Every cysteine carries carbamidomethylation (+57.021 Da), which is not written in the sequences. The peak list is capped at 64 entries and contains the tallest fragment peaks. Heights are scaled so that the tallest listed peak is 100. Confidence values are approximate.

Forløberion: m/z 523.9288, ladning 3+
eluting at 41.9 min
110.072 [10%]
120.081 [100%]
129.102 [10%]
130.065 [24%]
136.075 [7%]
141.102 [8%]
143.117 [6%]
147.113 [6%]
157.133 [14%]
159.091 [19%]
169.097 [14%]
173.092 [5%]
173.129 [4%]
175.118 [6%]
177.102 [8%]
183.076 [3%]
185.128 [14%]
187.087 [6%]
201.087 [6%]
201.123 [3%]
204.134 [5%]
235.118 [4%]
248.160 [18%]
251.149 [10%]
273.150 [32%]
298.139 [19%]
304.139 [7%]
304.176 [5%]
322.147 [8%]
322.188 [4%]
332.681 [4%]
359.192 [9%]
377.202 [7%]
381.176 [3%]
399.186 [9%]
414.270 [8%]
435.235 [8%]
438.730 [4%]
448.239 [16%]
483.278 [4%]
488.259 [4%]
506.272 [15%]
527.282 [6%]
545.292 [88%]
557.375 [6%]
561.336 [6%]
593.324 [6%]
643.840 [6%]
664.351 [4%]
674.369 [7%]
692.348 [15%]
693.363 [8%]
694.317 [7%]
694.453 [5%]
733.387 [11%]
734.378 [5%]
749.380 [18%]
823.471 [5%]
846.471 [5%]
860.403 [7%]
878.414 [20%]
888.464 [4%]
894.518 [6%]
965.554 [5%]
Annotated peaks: {"120.081": "F immonium", "545.292": "y5", "273.150": "y5++", "878.414": "b8", "298.139": "int(PAE)", "159.091": "W immonium", "248.160": "y2", "749.380": "y7", "448.239": "y4", "506.272": "b5", "692.348": "b6", "157.133": "int(LA-CO)", "169.097": "int(PA)", "185.128": "int(LA)", "251.149": "int(HL)", "110.072": "H immonium", "129.102": "y1-H2O", "359.192": "y3-H2O", "399.186": "int(PAET)", "435.235": "b4", "141.102": "int(PA-CO)", "322.147": "b3", "377.202": "y3", "860.403": "b8-H2O", "304.139": "b3-H2O", "147.113": "y1", "527.282": "y5-H2O", "664.351": "a6", "235.118": "int(PH)", "488.259": "b5-H2O", "322.188": "int(HLA)"}
Rank 1: SPHLAWEGFPAETK
Probability correct: 99%
Other contenders: none
Elemental formula: C73H104N18O21; Theoretical neutral mass: 1568.7623 Da; Precursor error: +1.4 ppm; Matched intensity: 72%; Bonds covered: 11 of 13; Stretches of unproven order: S1-H3
Another precursor seems to contribute: EALGDFPLGK (2+), giving b2 201.087, y2 204.134, y4 414.270, y5 561.336, y7 733.387, y8 846.471

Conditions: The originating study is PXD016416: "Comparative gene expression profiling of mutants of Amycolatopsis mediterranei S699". The sample comes from Amycolatopsis mediterranei S699. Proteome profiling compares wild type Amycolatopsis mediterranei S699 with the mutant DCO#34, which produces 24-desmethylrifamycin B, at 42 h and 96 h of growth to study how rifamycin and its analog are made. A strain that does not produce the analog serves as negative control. Proteins were cut into peptides with trypsin. These spectra were measured on Q Exactive.